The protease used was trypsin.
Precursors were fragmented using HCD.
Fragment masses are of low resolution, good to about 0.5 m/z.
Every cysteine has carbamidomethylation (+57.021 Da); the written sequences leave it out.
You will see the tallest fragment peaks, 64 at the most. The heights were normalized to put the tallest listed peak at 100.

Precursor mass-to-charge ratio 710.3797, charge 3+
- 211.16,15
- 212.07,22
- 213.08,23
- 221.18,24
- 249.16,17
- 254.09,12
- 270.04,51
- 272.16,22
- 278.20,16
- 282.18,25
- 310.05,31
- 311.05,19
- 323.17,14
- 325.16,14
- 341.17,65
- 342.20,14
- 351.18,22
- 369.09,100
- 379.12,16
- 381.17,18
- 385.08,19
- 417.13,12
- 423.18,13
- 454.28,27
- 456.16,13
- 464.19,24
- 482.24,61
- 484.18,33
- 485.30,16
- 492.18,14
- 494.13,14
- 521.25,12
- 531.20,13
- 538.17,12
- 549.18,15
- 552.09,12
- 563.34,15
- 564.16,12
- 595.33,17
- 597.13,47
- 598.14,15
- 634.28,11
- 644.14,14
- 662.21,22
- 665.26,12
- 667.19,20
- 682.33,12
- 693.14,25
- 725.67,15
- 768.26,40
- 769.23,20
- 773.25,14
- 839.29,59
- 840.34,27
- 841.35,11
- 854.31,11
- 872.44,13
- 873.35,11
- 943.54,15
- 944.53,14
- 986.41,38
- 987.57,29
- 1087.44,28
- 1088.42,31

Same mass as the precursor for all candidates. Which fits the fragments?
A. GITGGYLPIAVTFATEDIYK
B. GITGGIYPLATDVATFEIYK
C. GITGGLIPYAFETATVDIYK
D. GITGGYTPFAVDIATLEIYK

The answer is GITGGYLPIAVTFATEDIYK, option A.

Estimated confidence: 0.99
Identified fragments:
212.07: y3 2+
254.09: b3-H2O
270.04: y4 2+
272.16: b3
310.05: y2
423.18: y3
538.17: y4
549.18: b6
563.34: b12-H2O 2+
634.28: a7
662.21: b7
667.19: y5
768.26: y6
769.23: y6 13C
839.29: y7
840.34: y7 13C
854.31: b17 2+ or b9-H2O
872.44: b9 or y15 2+
943.54: b10
986.41: y8
987.57: y8 13C
1087.44: y9